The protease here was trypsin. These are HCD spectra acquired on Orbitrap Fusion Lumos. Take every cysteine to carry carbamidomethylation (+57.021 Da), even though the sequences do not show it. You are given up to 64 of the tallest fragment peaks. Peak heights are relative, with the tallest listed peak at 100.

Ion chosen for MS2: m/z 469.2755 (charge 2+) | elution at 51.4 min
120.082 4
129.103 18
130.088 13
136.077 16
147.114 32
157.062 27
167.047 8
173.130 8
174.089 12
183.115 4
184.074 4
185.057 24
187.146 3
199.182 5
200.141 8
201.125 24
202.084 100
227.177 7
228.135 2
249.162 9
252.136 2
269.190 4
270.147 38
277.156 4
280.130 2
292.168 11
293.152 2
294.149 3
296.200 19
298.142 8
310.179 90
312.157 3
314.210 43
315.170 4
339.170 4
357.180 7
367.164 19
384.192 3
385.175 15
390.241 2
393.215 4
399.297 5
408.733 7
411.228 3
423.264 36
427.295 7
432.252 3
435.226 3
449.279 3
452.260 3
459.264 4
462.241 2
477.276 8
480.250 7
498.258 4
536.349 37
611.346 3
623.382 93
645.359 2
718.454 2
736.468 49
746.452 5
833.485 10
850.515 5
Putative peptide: SNISLLYK (confidence 99%)
Mods: none; Calculated monoisotopic mass: 936.5280 Da; Mass error: +9.0 ppm; Intensity explained: 81%; Observed mass: 936.536 Da
Annotation: 129.103: y1-H2O; 130.088: y1-NH3; 136.077: imm. Y; 147.114: y1; 173.130: int. IS-CO; 174.089: a2; 183.115: int. IS-H2O; 184.074: b2-H2O; 185.057: b2-NH3; 199.182: int. LL-CO; 200.141: int. NI-CO; 201.125: int. IS; 202.084: b2; 227.177: int. LL; 228.135: int. NI; 249.162: int. LY-CO; 277.156: int. LY; 292.168: y2-H2O; 293.152: y2-NH3; 296.200: int. ISL-H2O; 298.142: b3-NH3; 310.179: y2; 314.210: int. ISL; 315.170: b3; 384.192: b4-H2O; 385.175: b4-NH3; 390.241: int. LLY; 423.264: y3; 427.295: int. ISLL; 477.276: int. SLLY; 498.258: b5-NH3; 536.349: y4; 611.346: b6-NH3; 623.382: y5; 718.454: y6-H2O; 736.468: y6; 833.485: y7-NH3; 850.515: y7